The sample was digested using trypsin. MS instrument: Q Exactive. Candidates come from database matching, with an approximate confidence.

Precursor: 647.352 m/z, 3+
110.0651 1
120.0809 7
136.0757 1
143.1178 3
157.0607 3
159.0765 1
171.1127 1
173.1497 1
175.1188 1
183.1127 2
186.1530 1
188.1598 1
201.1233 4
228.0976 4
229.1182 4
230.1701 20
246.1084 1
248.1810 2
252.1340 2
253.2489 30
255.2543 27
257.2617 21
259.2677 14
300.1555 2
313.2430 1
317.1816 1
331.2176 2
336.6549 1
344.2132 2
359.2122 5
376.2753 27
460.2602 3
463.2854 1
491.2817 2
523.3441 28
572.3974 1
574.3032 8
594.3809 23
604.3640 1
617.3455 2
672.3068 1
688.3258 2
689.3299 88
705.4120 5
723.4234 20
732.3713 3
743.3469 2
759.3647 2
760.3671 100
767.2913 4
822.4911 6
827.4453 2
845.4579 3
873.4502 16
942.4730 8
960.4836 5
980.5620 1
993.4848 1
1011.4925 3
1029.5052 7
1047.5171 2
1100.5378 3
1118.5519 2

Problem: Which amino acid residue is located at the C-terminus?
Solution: Lysine (K).

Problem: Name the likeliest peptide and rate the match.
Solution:
1. [TMT6plex]-ETNDAISSAVEAFK[TMT6plex], probability 99%

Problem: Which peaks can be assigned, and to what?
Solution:
imm. F	120.0809
int AV-CO	143.1178
int SA	159.0765
int AV	171.1127
int IS-H2O	183.1127
int IS	201.1233
int SSA-H2O	228.0976
int VE	229.1182
cleaved tag	230.1701
int SSA	246.1084
int DAI	300.1555
a1	331.2176
b1	359.2122
y1	376.2753
b2	460.2602
y2	523.3441
b3	574.3032
y3	594.3809
b4-NH3	672.3068
b4	689.3299
y4-H2O	705.4120
y4	723.4234
a5	732.3713
b5-NH3	743.3469
b5	760.3671
y5	822.4911
a6	845.4579
b6	873.4502
b7-H2O	942.4730
b7	960.4836
y7	980.5620
b8-H2O	1029.5052
b8	1047.5171
b9-H2O	1100.5378
b9	1118.5519

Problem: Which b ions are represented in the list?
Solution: b1, b2, b3, b4, b5, b6, b7, b8 and b9.